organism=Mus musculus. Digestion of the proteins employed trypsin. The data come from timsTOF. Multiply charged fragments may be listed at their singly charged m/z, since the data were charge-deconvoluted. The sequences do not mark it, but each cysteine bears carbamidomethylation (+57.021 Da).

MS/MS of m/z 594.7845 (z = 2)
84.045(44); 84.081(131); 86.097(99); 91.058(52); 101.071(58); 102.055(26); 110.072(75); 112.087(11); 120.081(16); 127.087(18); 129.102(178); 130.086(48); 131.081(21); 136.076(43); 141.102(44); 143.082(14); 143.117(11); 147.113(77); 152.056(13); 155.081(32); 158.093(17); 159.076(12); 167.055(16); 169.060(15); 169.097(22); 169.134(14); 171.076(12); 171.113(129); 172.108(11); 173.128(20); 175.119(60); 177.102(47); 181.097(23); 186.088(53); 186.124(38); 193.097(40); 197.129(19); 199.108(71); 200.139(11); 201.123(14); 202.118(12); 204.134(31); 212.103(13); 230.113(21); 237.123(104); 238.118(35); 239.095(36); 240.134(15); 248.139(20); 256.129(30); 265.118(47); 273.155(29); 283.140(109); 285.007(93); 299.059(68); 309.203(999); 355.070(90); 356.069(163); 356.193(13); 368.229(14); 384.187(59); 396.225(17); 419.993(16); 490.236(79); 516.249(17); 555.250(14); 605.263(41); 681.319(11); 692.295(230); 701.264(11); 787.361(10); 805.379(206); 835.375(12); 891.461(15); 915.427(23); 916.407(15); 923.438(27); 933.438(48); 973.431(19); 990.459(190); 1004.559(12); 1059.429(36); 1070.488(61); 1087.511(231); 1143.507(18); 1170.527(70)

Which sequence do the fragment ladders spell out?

For precursor m/z 594.7845 and charge 2+: neutral mass 1187.554 Da.

The y ions, taken from the C-terminus, build up from water plus a proton (19.018):
y1 175.119: +156.101 = R
y 490.236: +315.117 = a gap that could be E + W
y 605.263: +115.027 = D
y 692.295: +87.032 = S
y 805.379: +113.084 = L/I
y 933.438: +128.059 = Q
y 990.459: +57.021 = G
y 1087.511: +97.052 = P
The gap from the last y ion to the whole peptide (MH+) is 101.05, which corresponds to T

With a proton (1.007) as the starting point, the b ladder from the N-terminus reads:
b2 199.108: +198.101 = a gap that could be P + T
b3 256.129: +57.021 = G
b4 384.187: +128.058 = Q

So far the sequence reads TPGQLSD[gap 315.117]R, with masses in place of the unread parts. Any L could be I.

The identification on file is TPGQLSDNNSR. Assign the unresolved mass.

NNS accounts for the 315.117 gap (calc. 315.118).
Peptide mass: 1187.553 Da (calculated).

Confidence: firm
Peak labels: 84.045 [imm(Q-NH3)]; 86.097 [imm(L/I)]; 101.071 [imm(Q)]; 112.087 [imm(R-NH3)]; 158.093 [y1-NH3]; 171.113 [a2]; 175.119 [y1]; 181.097 [b2-H2O]; 199.108 [b2]; 238.118 [b3-H2O]; 256.129 [b3]; 283.140 [int PGQ]; 356.193 [a4]; 384.187 [b4]; 396.225 [int PGQL]; 490.236 [y4]; 605.263 [y5]; 681.319 [b7-H2O]; 692.295 [y6]; 787.361 [y7-H2O]; 805.379 [y7]; 915.427 [y8-H2O]; 916.407 [y8-NH3]; 933.438 [y8]; 973.431 [y9-NH3]; 990.459 [y9]; 1070.488 [y10-NH3]; 1087.511 [y10]